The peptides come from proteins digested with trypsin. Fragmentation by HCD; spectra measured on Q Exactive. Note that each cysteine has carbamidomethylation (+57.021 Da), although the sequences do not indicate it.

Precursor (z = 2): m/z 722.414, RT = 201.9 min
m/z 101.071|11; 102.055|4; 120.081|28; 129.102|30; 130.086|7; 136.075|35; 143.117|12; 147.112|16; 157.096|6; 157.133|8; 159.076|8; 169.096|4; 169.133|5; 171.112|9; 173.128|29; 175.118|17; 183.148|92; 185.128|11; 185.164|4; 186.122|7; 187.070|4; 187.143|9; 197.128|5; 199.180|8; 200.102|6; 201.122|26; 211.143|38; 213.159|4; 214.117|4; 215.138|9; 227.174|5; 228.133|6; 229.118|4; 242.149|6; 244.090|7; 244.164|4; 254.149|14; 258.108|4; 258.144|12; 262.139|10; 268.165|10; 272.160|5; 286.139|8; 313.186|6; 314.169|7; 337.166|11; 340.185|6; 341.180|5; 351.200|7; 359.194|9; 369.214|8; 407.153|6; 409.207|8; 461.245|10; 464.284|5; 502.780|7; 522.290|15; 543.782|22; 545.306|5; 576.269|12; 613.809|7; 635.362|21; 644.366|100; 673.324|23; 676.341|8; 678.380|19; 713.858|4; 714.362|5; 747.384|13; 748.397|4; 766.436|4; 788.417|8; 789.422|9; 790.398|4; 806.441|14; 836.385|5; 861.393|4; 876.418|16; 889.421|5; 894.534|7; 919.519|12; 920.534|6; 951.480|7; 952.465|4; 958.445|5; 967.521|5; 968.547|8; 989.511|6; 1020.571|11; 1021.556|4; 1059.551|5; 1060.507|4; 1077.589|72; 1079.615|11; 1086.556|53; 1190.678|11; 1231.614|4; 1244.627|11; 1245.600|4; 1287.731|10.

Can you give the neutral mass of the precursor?
Using (m/z − 1.00728) × 2, the mass is 1442.813 Da.

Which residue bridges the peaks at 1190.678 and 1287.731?
That is a gap of 97.053, so it matches proline (P) (residue mass 97.053).

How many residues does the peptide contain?
Residue count: 14.

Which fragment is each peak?
y1 +K: 147.112
y2 +D: 262.139
y3 +F: 409.207
y4 +L: 522.290
y6 +GV: 678.380
y7 +Q: 806.441
y8 +I: 919.519
y9 +T: 1020.571
y10 +G: 1077.589
y11 +I: 1190.678
y12 +P: 1287.731
y12²⁺: 644.366
b2 +GV: 157.096
b3 +P: 254.149
b8: 766.436
y1-NH3: 130.086
y12-H2O²⁺: 635.362
a2: 129.102
int(PIG): 268.165
int(IGT): 272.160
int(PIGT): 369.214
imm. Q: 101.071
imm. F: 120.081

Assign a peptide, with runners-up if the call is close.
GVPIGTIQGVLFDK
Confidence: very high, 99%
Other possibilities: nothing close
Likely interfering peptide: SLGTPLEAMAEAVR, 2+, precursor 722.88. Ions: y1 175.118, b2 201.122, b3 258.144, b4 359.194, y5 545.306, y6 676.341, y7 747.384, y8 876.418, y9 989.511, y10 1086.556, y12 1244.627